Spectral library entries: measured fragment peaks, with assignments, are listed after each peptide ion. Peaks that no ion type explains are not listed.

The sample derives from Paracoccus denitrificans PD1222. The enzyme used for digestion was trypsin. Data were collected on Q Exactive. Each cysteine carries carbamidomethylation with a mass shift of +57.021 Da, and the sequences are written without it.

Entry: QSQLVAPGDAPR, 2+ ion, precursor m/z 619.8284
* 86.10 (51%) immonium L/I
* 101.07 (70%) a1
* 112.09 (6%) immonium R-NH3
* 143.12 (6%) internal VA-CO
* 171.11 (9%) internal VA
* 175.12 (37%) y1
* 198.09 (25%) b2-H2O
* 216.10 (19%) b2
* 226.12 (5%) internal APG
* 242.15 (5%) internal QL
* 255.15 (5%) y2-NH3
* 326.15 (23%) b3-H2O
* 327.13 (50%) b3-NH3
* 329.18 (5%) internal SQL
* 343.21 (41%) y3
* 344.16 (20%) b3
* 439.23 (16%) b4-H2O
* 440.22 (37%) b4-NH3
* 457.25 (16%) b4
* 458.24 (5%) y4
* 538.30 (7%) b5-H2O
* 539.29 (5%) b5-NH3
* 610.82 (24%) precursor-H2O++
* 612.31 (87%) y6
* 683.35 (100%) y7
* 782.42 (60%) y8
* 895.49 (36%) y9
* 1023.56 (8%) y10
Probability correct: 0.99

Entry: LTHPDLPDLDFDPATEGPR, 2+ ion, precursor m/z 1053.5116
* 175.12 (3%) y1
* 213.09 (13%) internal PD
* 235.12 (9%) internal HP
* 326.17 (4%) internal PDL
* 329.19 (16%) y3
* 334.19 (26%) b3-H2O
* 352.20 (52%) b3
* 441.20 (2%) internal DLPD
* 463.23 (3%) internal HPDL
* 564.28 (17%) b5
* 649.37 (13%) a6
* 659.35 (3%) b6-H2O
* 677.36 (27%) b6
* 727.37 (100%) y7
* 877.92 (4%) y16++
* 937.44 (12%) y17-H2O++
* 946.45 (8%) y17++
* 946.95 (12%) y17++ isotope
* 989.47 (12%) y9
* 1045.01 (4%) precursor-NH3++
* 1104.49 (4%) y10
* 1117.56 (3%) b10
* 1217.58 (12%) y11
* 1332.61 (3%) y12
* 1379.66 (10%) b12
* 1429.66 (47%) y13
* 1542.75 (9%) y14
* 1657.77 (8%) y15
* 1754.83 (44%) y16
Probability correct: 0.99

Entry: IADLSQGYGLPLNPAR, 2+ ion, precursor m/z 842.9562
* 136.08 (2%) immonium Y
* 143.12 (7%) internal GL-CO
* 157.13 (7%) a2
* 171.11 (3%) internal GL
* 173.13 (3%) internal LS-CO
* 175.12 (17%) y1
* 183.11 (2%) internal LS-H2O
* 183.15 (2%) internal LP-CO
* 185.13 (14%) b2
* 187.07 (2%) internal AD
* 198.09 (2%) internal SQ-H2O
* 201.12 (13%) internal LS
* 211.14 (2%) internal LP
* 216.10 (5%) internal SQ
* 221.09 (2%) internal GY
* 229.12 (6%) internal DL
* 273.12 (2%) internal SQG
* 298.14 (2%) internal DLS-H2O
* 300.16 (65%) b3
* 316.15 (2%) internal DLS
* 325.19 (2%) internal PLN
* 326.18 (2%) y3-NH3
* 343.21 (35%) y3
* 385.25 (9%) a4
* 387.19 (7%) internal ADLS
* 413.24 (6%) b4
* 457.25 (12%) y4
* 482.26 (2%) b5-H2O
* 500.27 (2%) b5
* 628.33 (2%) b6
* 650.36 (2%) y6-NH3
* 667.39 (100%) y6
* 685.36 (2%) b7
* 780.47 (14%) y7
* 837.49 (52%) y8
* 887.43 (3%) b9-H2O
* 888.42 (2%) b9-NH3
* 905.43 (2%) b9
* 1000.56 (23%) y9
* 1018.52 (2%) b10
* 1057.58 (57%) y10
* 1168.61 (6%) y11-NH3
* 1185.64 (19%) y11
* 1255.65 (5%) y12-NH3
* 1272.67 (40%) y12
* 1385.75 (3%) y13
* 1500.79 (3%) y14
* 1501.79 (3%) y14 isotope
Probability correct: 0.99

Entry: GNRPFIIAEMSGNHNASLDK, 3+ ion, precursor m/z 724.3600
* 201.09 (17%) internal AE
* 244.13 (11%) y2-H2O
* 245.13 (12%) internal PF
* 262.14 (62%) y2
* 328.17 (29%) b3
* 343.19 (10%) b6++
* 375.23 (16%) y3
* 392.70 (15%) y7++
* 399.73 (13%) b7++
* 435.25 (14%) b8++
* 462.25 (18%) y4
* 478.23 (10%) y9++
* 499.77 (11%) b9++
* 521.75 (19%) y10++
* 533.29 (18%) y5
* 572.29 (29%) b5
* 587.27 (17%) y11++
* 647.34 (36%) y6
* 657.39 (18%) a6
* 685.38 (100%) b6
* 718.69 (18%) precursor-NH3+++
* 762.87 (10%) b14++
* 770.47 (10%) a7
* 784.39 (26%) y7
* 798.46 (51%) b7
* 819.90 (25%) b15++
* 855.41 (13%) b16++
* 855.91 (16%) b16++ isotope
* 869.50 (48%) b8
* 881.41 (9%) y8-NH3
* 889.92 (20%) b17-H2O++
* 898.43 (10%) y8
* 898.93 (14%) b17++
* 946.46 (9%) b18-H2O++
* 955.46 (38%) y9
* 970.55 (24%) a9
* 998.54 (89%) b9
* 1012.99 (19%) b19++
* 1025.47 (15%) y10-NH3
* 1042.49 (61%) y10
* 1129.58 (16%) b10
* 1156.50 (10%) y11-NH3
* 1173.53 (29%) y11
* 1216.61 (10%) b11
* 1302.58 (16%) y12
* 1373.62 (16%) y13
* 1387.68 (19%) b13
Probability correct: 0.99